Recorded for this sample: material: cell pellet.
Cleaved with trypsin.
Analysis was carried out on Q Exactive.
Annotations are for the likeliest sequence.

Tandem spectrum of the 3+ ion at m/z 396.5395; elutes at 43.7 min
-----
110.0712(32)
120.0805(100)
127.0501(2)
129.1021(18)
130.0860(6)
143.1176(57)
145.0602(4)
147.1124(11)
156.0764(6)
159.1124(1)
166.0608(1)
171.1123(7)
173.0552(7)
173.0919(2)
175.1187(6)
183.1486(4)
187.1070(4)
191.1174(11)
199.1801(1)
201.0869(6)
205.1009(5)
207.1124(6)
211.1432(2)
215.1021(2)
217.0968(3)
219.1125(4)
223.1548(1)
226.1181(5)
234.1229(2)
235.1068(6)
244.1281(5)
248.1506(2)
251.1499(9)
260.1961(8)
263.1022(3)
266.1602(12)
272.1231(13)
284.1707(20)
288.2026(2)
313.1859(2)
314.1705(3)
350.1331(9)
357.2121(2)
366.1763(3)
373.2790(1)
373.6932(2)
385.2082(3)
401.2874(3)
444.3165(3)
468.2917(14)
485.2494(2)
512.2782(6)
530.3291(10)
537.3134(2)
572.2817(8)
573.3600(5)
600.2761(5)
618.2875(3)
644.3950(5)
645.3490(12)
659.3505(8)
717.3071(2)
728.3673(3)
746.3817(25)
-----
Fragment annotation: 120.0805 (Imm-F), 143.1176 (a2), 110.0712 (Imm-H), 746.3817 (y6), 284.1707 (y2), 129.1021 (y1-H2O), 272.1231 (VDG internal), 266.1602 (y2-H2O), 147.1124 (y1), 350.1331 (SFD internal), 251.1499 (LH internal), 659.3505 (y5), 171.1123 (b2), 173.0552 (DG internal), 130.0860 (y1-NH3), 207.1124 (SF-CO internal), 512.2782 (y4), 235.1068 (SF internal), 244.1281 (GVS internal), 226.1181 (GVS-H2O internal), 145.0602 (DG-CO internal), 187.1070 (VS internal), 366.1763 (DLH internal), 263.1022 (FD internal), 728.3673 (y6-H2O), 217.0968 (SF-H2O internal), 215.1021 (VD internal), 373.6932 (y6(2+)), 223.1548 (LH-CO internal), 159.1124 (VS-CO internal)
Proposed peptide: AVDGVSFDLHK [99%]
Calculated mass: 1186.5982 Da; Precursor mass error: -1.3 ppm; Backbone bonds with an ion: 6 of 10; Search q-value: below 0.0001; Order not fixed by the main ion series: A1-V2, D3-V5, D8-L9
Probably mixed in: FAEAILK [z=2] - 219.1125 (b2), 260.1961 (y2), 373.2790 (y3), 444.3165 (y4), 573.3600 (y5), 644.3950 (y6)